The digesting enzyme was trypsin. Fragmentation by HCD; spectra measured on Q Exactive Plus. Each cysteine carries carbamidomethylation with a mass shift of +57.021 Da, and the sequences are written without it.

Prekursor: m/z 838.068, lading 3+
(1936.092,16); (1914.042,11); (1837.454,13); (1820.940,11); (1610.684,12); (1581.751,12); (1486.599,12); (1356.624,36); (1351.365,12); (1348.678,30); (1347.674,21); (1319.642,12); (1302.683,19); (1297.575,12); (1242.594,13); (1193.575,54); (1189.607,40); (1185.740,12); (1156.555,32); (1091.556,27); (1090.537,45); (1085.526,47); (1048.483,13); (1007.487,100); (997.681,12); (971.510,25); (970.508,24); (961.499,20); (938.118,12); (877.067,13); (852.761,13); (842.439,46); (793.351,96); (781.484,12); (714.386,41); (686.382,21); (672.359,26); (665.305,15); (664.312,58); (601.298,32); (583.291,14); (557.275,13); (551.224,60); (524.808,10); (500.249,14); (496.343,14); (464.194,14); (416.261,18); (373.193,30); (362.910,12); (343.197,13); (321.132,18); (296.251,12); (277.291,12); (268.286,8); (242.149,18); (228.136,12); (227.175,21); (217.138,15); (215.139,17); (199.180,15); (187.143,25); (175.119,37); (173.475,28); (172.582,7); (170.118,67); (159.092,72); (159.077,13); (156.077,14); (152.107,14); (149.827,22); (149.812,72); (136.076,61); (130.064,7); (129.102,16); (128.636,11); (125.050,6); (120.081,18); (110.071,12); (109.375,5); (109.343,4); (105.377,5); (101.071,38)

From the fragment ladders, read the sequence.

The neutral mass is 2511.182 Da for the 3+ precursor at m/z 838.068.

y series | from C-terminus | start H2O + H+ (19.018):
y1 175.119: +156.101 = R
y3 464.194: +289.075 = a gap (could be C(+57.02) + E, in either order)
y4 551.224: +87.030 = S
y5 664.312: +113.088 = L/I
y6 793.351: +129.039 = E
y? 1007.487: +214.136 = a gap (could be L/I + T, in either order)
y? 1193.575: +186.088 = W
y? 1356.624: +163.049 = Y
Delta (MH+ - last y): 1155.57 = an unread stretch

Beginning at a proton (1.007), read the b ions from the N-terminus:
b? 500.249: +499.242 = an unread stretch
b? 601.298: +101.049 = T
b? 714.386: +113.088 = L/I
b? 842.439: +128.053 = Q
b? 970.508: +128.069 = Q
b? 1085.526: +115.018 = D
b? 1156.555: +71.029 = A

That gives (499.242 Da)TLQQDAYW(214.136 Da)ELS(289.075 Da)R; these steps do not settle the rest. L = Leu or Ile.

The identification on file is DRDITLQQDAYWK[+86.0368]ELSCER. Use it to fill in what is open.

499.242 = DRDI (calculated 499.239)
214.136 = K[+86.0368] (calculated 214.132)
289.075 = C[+57.0215]E (calculated 289.073)
The peptide's calculated mass is 2511.170 Da.

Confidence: 90%
Marked peaks:
- Imm-Q, 101.071
- Imm-Y, 136.076
- Imm-W, 159.092
- y1, 175.119
- int. IT-CO, 187.143
- int. IT, 215.139
- int. LQ, 242.149
- int. TLQ, 343.197
- y3, 464.194
- b4, 500.249
- y4, 551.224
- b5-H2O, 583.291
- b5, 601.298
- y5, 664.312
- a6, 686.382
- b6, 714.386
- y6, 793.351
- b7, 842.439
- b8, 970.508
- b8 13C, 971.510
- y7, 1007.487
- b9, 1085.526
- b10, 1156.555
- y8, 1193.575
- b11, 1319.642
- y9, 1356.624